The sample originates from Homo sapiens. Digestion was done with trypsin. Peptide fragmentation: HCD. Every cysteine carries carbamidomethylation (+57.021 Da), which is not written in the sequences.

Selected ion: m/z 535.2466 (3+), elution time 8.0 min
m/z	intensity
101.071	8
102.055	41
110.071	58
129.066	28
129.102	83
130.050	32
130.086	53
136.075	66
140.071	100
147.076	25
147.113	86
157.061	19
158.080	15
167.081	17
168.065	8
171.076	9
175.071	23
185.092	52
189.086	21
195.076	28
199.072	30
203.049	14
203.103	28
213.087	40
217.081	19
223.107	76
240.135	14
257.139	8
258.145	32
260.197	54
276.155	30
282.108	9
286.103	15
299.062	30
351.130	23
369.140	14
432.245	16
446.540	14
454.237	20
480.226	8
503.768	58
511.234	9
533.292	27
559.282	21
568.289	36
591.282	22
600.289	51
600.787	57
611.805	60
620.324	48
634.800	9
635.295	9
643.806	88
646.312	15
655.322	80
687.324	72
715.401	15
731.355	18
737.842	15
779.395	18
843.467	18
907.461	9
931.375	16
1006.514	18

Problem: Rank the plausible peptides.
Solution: ETSSEYQSRM(ox)LEK
Probability: 0.99

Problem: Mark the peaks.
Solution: 101.071 [imm Q], 102.055 [a(1)], 129.102 [y(1)-H2O], 130.086 [y(1)-NH3], 136.075 [imm Y], 147.113 [y(1)], 203.103 [a(2)], 213.087 [b(2)-H2O], 258.145 [y(2)-H2O], 276.155 [y(2)], 454.237 [y(7)++], 568.289 [y(9)-CH4SO++], 591.282 [y(9)-H2O++], 600.289 [y(9)++], 600.787 [y(9)++ 13C], 611.805 [y(10)-CH4SO++], 634.800 [y(10)-H2O++], 635.295 [y(10)-NH3++], 643.806 [y(10)++], 655.322 [y(11)-CH4SO++], 687.324 [y(11)++], 737.842 [y(12)++], 843.467 [y(7)-CH4SO], 907.461 [y(7)]

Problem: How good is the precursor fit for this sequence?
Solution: Error -1.0 ppm vs. calculated m/z 535.2471.

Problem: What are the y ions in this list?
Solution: y1, y2, y7, y9, y10, y11 and y12.

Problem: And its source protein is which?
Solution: Histamine N-methyltransferase (HNMT, P50135), residues 118 to 130.